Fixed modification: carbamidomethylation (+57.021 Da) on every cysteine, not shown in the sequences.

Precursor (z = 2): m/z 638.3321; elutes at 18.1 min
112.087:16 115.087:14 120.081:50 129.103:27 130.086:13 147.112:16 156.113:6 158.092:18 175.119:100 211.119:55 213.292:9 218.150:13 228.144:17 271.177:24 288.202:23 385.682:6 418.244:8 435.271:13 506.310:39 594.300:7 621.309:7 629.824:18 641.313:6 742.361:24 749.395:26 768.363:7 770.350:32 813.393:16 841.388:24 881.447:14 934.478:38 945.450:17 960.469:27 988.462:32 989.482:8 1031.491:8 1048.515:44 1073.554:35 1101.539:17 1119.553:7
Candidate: ARNGQNEAFLR (0.99)
Elemental formula: C53H86N20O17
Theoretical neutral mass: 1274.6480 Da
Mass error: +1.3 ppm
Matched intensity: 82%
Backbone bonds with an ion: 8 of 10
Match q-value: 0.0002
Source protein: 2-oxoglutarate dehydrogenase E1 component (SAMN04488557_3219, A0A1I7NSH7)
Observed mass: 1274.650 Da
Ions assigned: 175.12 is y1, 211.12 is b2-NH3, 120.08 is imm. F, 1048.52 is y9, 506.31 is y4, 934.48 is y8, 1073.55 is a10, 988.46 is b9, 770.35 is b7, 960.47 is a9, 749.40 is y6, 742.36 is a7, 841.39 is b8, 271.18 is y2-NH3, 288.20 is y2, 158.09 is y1-NH3, 629.82 is prec-NH3²⁺, 228.14 is b2, 1101.54 is b10, 813.39 is a8, 112.09 is imm. R-NH3, 435.27 is y3, 1031.49 is y9-NH3, 418.24 is y3-NH3, 594.30 is y10-NH3²⁺, 385.68 is b7²⁺, 641.31 is b6

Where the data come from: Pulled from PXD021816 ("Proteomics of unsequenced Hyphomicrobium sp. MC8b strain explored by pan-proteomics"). The sample was obtained from Hyphomicrobium sp. MC8b. Cell pellets lysed in LDS buffer with bead beating; short SDS-PAGE, single gel band in-gel trypsin digestion; nanoLC C18 90-min gradient on Q Exactive HF, Top20 data-dependent HCD, label-free quantification. Experimental condition: strain: MC8b; material: cells; medium: mineral minimal medium; time: exponential phase; genome: PRJEB40967. The protease here was trypsin. Acquisition instrument: Q Exactive HF.